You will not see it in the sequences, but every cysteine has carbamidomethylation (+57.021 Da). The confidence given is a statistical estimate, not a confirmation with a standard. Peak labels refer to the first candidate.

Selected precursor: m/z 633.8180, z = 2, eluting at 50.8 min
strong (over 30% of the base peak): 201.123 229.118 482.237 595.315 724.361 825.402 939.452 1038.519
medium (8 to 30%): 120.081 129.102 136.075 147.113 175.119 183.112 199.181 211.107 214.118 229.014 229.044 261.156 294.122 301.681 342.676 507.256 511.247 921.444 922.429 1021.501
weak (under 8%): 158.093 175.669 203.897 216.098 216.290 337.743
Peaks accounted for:
175.12 y_1
482.24 y_4
595.32 y_5
724.36 y_6
825.40 y_7
939.45 y_8
1038.52 y_9
229.12 b_2
158.09 y_1-NH3
921.44 y_8-H2O
922.43 y_8-NH3
1021.50 y_9-NH3
511.25 y_9-NH3++
211.11 b_2-H2O
201.12 a_2
214.12 internal-VN
216.10 internal-NT
136.08 imm(Y)
Ranked matches:
1. EVVNTELGSYR | 99%
Elemental formula: C54H87N15O20; Precursor mass error: -2.9 ppm; Cleavages seen: 7 of 10; Organism: Homo sapiens; Precursor neutral mass: 1265.621 Da; Residues the ladder does not order: E1-V2, G8-Y10

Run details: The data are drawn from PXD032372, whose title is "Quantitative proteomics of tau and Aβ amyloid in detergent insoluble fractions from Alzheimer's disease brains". organism=Homo sapiens. Experimental condition: material: frontal cortex; clinical group: Alzheimer's disease. For digestion, trypsin was used. Fragmentation: HCD; instrument: Orbitrap Eclipse.